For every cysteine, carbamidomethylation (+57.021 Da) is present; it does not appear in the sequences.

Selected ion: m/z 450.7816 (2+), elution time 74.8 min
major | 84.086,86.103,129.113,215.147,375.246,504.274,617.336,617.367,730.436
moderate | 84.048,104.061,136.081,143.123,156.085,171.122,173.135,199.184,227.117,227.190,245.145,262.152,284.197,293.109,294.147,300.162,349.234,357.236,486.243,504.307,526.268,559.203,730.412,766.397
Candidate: GLLLELSR
Confidence: confident, 99%
Alternative assignments: n/a
Modified residues: none; Calculated mass: 899.5440 Da; Mass error: +5.1 ppm; Share of listed intensity explained: 34%; Bonds covered: 5 of 7; Neutral mass: 899.549 Da; Stretches of unproven order: G1-L2, S7-R8
Labelled peaks:
129.113: R immonium
143.123: a2
262.152: y2
284.197: b3
357.236: y3-H2O
375.246: y3
504.274: y4
617.367: y5
730.436: y6

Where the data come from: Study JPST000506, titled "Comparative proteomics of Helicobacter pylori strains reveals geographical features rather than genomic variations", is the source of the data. Recorded for this sample: organism: Helicobacter pylori. The protease here was trypsin.